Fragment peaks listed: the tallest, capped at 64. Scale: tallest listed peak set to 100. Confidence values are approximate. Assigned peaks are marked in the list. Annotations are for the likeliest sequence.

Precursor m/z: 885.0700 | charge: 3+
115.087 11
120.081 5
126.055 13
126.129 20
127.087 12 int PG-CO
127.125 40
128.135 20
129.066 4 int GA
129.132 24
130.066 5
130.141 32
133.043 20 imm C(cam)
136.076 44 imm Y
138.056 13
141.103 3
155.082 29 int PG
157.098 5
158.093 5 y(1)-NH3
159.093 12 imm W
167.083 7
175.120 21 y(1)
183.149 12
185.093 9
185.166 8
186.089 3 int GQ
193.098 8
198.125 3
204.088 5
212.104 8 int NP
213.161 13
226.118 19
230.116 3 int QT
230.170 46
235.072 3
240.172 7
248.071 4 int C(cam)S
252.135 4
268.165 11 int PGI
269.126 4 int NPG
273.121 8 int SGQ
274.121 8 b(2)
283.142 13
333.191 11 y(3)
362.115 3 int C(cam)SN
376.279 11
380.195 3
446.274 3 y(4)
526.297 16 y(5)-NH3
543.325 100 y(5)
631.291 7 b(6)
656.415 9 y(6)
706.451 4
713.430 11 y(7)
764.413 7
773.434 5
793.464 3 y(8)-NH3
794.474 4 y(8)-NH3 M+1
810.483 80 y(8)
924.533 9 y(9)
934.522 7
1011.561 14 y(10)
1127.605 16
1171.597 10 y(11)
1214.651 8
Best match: WSGQTAIC(cam)DNGAGYC(cam)SNPGIPIGTR at M+1 (prob. 0.85); else something unlisted (prob. 0.15)
PTMs: carbamidomethylation on C8 and carbamidomethylation on C15 | Chemical formula: C111H170N34O38S2 | Calculated monoisotopic mass: 2651.1857 Da | Bond coverage: 12 of 24 | Protein match: Complement factor B (CFB, P00751)

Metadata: Source organism: Homo sapiens. Sample conditions: material: induced sputum supernatant. Peptides were produced with trypsin as the protease. For these spectra the fragmentation method was HCD.